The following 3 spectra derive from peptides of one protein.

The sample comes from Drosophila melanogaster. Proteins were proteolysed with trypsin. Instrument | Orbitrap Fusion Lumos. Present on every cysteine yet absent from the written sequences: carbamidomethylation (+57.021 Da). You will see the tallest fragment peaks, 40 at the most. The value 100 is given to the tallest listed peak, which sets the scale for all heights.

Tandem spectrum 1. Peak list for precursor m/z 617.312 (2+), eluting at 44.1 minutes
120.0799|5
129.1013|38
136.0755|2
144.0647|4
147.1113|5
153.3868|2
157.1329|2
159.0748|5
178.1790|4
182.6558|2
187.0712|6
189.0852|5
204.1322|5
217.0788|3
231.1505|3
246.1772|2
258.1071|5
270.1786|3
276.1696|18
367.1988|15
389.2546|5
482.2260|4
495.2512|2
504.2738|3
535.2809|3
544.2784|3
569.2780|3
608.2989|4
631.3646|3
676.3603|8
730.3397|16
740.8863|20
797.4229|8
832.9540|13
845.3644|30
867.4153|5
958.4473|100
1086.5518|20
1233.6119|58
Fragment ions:
958.4473 y_8
1233.6119 p
129.1013 y_1-18
845.3644 y_7
1086.5518 y_9
276.1696 b_2
730.3397 y_6
367.1988 y_3
189.0852 internal DT-28
120.0799 imm(F)
389.2546 b_3
867.4153 b_7
147.1113 y_1
204.1322 y_2
608.2989 p-18(2+)
482.2260 y_4
217.0788 internal DT
504.2738 b_4
136.0755 imm(Y)
Putative IDs:
1. FKLDTFDYGK (99%)

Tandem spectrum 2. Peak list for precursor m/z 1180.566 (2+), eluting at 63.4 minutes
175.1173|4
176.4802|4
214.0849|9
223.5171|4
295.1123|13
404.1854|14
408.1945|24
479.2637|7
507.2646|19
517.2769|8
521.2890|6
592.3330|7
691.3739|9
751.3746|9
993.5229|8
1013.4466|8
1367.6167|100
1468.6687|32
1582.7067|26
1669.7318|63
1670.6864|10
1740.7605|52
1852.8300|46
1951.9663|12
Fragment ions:
1367.6167 y_11
1669.7318 y_14
1740.7605 y_15
1468.6687 y_12
1582.7067 y_13
408.1945 b_3
507.2646 b_4
404.1854 y_3
295.1123 b_2
751.3746 y_6
691.3739 b_6
993.5229 b_9
517.2769 y_4
479.2637 a_4
175.1173 y_1
Putative IDs:
1. FM[Oxidation]LVLASNTPEQFDYAINDR (99%)

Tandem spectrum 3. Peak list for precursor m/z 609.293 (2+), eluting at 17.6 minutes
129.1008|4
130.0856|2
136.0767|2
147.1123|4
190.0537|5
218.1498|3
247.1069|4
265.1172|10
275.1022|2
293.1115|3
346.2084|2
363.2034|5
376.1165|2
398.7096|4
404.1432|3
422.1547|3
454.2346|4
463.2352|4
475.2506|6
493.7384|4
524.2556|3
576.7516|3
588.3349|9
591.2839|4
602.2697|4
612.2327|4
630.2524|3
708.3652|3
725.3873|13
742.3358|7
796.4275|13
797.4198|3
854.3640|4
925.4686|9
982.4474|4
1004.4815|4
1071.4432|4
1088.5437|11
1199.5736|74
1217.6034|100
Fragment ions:
725.3873 y_6
796.4275 y_7
1088.5437 y_9
265.1172 a_2
588.3349 y_5
925.4686 y_8
475.2506 y_4
363.2034 y_6(2+)
454.2346 y_8-18(2+)
129.1008 y_1-18
147.1123 y_1
463.2352 y_8(2+)
854.3640 b_7-18
612.2327 b_5-18
404.1432 b_3-18
422.1547 b_3
218.1498 y_2
708.3652 y_6-17
293.1115 b_2
630.2524 b_5
275.1022 b_2-18
346.2084 y_3
130.0856 y_1-17
136.0767 imm(Y)
Putative IDs:
1. EYEAHIEQAK (99%)

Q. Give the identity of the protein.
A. ATPase family AAA domain-containing protein 3A homolog (bor, Q9VEX6).

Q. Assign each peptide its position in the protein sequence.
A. EYEAHIEQAK (101-110), FMLVLASNTPEQFDYAINDR (453-472), FKLDTFDYGK (510-519).

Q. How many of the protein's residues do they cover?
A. The covered part amounts to 40 of 604 residues (7%).